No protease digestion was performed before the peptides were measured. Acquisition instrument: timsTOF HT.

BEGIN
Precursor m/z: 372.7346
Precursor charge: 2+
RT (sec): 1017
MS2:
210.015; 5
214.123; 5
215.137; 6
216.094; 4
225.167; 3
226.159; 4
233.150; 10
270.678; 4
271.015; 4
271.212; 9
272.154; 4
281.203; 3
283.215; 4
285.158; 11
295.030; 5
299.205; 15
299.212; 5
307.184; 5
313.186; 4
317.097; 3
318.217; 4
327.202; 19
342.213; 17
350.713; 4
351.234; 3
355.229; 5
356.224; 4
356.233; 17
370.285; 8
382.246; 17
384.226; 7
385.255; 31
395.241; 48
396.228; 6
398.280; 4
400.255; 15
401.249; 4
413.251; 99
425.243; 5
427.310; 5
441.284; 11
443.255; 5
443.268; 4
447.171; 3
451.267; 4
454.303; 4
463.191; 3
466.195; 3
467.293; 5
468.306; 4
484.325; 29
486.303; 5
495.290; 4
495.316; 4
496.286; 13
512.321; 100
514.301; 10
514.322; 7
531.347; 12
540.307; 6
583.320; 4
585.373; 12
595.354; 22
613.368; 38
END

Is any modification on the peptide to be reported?
No, nothing to report.

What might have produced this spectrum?
GGVKAVTL
Confidence: high

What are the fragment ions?
- y2+, 233.150
- y5+, 531.347
- b3+, 214.123
- b4+, 342.213
- b5+, 413.251
- b6+, 512.321
- b7+, 613.368
- b7++, 307.184
- y2-H2O+, 215.137
- y5-NH3+, 514.322
- b5-H2O+, 395.241
- b5-NH3+, 396.228
- b6-NH3+, 495.290
- b7-H2O+, 595.354
- a5+, 385.255
- a6+, 484.325
- a7+, 585.373
- internal KAVT, 400.255

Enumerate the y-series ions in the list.
y2 and y5.